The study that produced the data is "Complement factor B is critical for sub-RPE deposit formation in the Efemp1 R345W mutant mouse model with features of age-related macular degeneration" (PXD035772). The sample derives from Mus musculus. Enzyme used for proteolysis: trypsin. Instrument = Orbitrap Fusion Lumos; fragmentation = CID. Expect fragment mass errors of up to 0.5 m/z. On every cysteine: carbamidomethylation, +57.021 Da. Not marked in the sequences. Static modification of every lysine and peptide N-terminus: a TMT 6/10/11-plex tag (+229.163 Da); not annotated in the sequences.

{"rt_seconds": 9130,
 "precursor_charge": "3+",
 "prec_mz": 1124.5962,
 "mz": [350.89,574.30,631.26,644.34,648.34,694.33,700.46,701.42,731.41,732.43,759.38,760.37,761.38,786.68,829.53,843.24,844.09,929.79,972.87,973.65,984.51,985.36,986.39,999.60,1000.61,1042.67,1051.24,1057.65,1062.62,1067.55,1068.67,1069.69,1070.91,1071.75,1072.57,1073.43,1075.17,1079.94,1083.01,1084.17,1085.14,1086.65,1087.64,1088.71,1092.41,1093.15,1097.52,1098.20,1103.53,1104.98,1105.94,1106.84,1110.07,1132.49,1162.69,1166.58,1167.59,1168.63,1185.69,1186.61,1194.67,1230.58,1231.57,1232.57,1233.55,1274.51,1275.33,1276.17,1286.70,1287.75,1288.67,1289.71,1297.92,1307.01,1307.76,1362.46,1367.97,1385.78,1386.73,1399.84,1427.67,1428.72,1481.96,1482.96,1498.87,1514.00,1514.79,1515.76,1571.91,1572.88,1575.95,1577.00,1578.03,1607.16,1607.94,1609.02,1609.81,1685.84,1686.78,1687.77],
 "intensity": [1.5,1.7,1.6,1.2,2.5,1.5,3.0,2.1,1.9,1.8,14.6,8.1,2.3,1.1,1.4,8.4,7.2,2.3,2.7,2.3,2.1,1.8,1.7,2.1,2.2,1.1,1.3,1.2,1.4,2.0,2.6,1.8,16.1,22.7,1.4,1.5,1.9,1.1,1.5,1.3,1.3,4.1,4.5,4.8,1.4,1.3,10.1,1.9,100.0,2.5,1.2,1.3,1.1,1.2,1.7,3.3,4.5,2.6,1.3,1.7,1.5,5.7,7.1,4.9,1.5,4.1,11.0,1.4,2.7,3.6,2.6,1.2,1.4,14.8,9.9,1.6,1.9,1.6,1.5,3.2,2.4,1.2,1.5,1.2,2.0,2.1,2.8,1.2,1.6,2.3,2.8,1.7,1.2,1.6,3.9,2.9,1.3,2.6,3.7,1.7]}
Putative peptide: DTQGQPQM[Oxidation]VPVSGDLGEVTVSGLEPARK selected as M+2
Confidence: 0.55
Next best: DTQGQPQ[Deamidated]M[Oxidation]VPVSGDLGEVTVSGLEPARK selected as M+1 (prob. 0.25); DTQGQP[Oxidation]QMVPVSGDLGEVTVSGLEPARK selected as M+2 (prob. 0.15)
Observed mass: 3370.767 Da (M+2 peak)
Peak identities under the best match: y4 at 700.46, b5 at 759.38, b5 iso1 at 760.37, y14(2+) at 843.24, y17(2+) at 972.87, b7 at 984.51, y7 at 999.60, y8-H2O at 1068.67, y8-H2O iso1 at 1069.69, y19(2+) at 1070.91, y8 at 1086.65, a8 at 1103.53, b9 at 1230.58, y10 at 1286.70, y12 at 1514.79, y12 iso1 at 1515.76, b14 at 1685.84